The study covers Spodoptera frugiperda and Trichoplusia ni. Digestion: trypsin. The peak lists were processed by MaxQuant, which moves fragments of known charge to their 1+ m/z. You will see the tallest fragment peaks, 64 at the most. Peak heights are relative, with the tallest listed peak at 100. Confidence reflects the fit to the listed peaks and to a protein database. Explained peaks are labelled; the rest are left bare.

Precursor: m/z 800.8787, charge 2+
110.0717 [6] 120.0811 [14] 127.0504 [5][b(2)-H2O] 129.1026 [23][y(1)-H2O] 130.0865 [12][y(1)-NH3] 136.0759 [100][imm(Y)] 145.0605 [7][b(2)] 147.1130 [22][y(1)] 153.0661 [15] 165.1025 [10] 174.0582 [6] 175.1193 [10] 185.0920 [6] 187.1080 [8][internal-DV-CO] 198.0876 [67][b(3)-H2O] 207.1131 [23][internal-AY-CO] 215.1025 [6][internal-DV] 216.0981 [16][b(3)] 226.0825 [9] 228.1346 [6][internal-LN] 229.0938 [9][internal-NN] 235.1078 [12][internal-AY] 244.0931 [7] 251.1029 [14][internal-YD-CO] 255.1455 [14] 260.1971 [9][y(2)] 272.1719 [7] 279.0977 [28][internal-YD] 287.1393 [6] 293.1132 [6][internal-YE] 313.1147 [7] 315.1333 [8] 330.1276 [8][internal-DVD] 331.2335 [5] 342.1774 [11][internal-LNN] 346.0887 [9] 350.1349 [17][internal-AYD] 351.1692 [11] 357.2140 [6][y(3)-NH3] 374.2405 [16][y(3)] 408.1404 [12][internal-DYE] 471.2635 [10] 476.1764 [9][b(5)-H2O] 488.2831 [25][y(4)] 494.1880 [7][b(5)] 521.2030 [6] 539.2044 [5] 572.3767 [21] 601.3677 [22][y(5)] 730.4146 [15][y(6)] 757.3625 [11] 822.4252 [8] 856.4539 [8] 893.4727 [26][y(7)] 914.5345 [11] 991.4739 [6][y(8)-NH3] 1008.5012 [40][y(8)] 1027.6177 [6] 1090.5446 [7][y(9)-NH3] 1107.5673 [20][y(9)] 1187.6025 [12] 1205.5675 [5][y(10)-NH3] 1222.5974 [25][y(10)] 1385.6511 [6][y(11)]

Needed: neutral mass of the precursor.
In daltons, 1599.743, from (m/z − 1.00728) × 2.

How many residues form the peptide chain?
Its length is 14 residues.

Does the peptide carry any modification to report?
No.

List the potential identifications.
GSAYDVDYELNNLK
Conf.: 99%

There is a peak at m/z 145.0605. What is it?
The peak at m/z 145.0605 is b(2): the first 2 residues (GS), charge 1+.

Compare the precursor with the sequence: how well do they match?
Calculation gives m/z 800.8781, hence an error of +0.7 ppm.

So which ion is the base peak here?
m/z 136.0759 corresponds to imm(Y), i.e. the immonium ion of tyrosine.